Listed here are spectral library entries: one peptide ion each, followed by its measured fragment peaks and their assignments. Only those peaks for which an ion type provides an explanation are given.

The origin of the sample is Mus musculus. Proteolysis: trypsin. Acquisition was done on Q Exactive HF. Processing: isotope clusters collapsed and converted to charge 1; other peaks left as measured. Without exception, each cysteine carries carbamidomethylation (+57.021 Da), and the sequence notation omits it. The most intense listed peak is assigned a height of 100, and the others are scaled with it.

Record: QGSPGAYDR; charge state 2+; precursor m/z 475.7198
101.072	5 (a(1))
136.076	4 (Imm-Y)
145.061	4 (internal GS)
155.081	2 (internal PG)
158.093	4 (a(2))
168.077	13 (b(2)-H2O)
169.061	7 (b(2)-NH3)
175.119	18 (y(1))
186.088	9 (b(2))
226.119	2 (internal PGA)
255.109	9 (b(3)-H2O)
256.093	6 (b(3)-NH3)
273.119	5 (b(3))
410.168	4 (b(5)-NH3)
453.210	13 (y(3))
524.247	8 (y(4))
581.269	33 (y(5))
678.321	100 (y(6))
765.354	11 (y(7))
822.374	6 (y(8))
Posterior probability: 0.99

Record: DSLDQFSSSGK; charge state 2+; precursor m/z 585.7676
101.071	10 (Imm-Q)
120.081	52 (Imm-F)
129.102	89 (y(1)-H2O)
147.113	20 (y(1))
175.071	77 (a(2))
203.066	57 (b(2))
204.134	14 (y(2))
291.166	31 (y(3))
298.140	51 (b(3)-H2O)
316.150	9 (b(3))
378.198	18 (y(4))
465.230	61 (y(5))
612.298	21 (y(6))
723.332	14 (y(7)-NH3)
740.357	24 (y(7))
855.384	100 (y(8))
950.464	14 (y(9)-H2O)
968.469	25 (y(9))
Posterior probability: 0.99

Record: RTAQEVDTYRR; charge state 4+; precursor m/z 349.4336
101.072	34 (Imm-Q)
102.056	62 (Imm-E)
112.088	28 (Imm-R-NH3)
136.076	58 (Imm-Y)
158.093	20 (y(1)-NH3)
175.120	100 (y(1))
230.162	13 (a(2))
258.157	61 (b(2))
301.199	29 (a(3))
329.194	59 (b(3))
457.252	35 (b(4))
595.333	90 (y(4))
693.332	11 (y(5)-NH3)
710.360	44 (y(5))
809.429	94 (y(6))
938.473	62 (y(7))
1049.505	80 (y(8)-NH3)
Posterior probability: 0.99

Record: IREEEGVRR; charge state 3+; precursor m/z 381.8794
102.056	3 (Imm-E)
112.088	3 (Imm-R-NH3)
175.120	9 (y(1))
244.160	11 (y(4)++)
253.167	2 (b(2)-NH3)
314.195	2 (y(2)-NH3)
428.720	1 (y(7)-H2O++)
470.286	1 (y(4)-NH3)
507.261	3 (y(8)-NH3++)
528.280	5 (b(4))
616.354	6 (y(5))
874.441	5 (y(7))
1143.627	100 (precursor)
Posterior probability: 0.99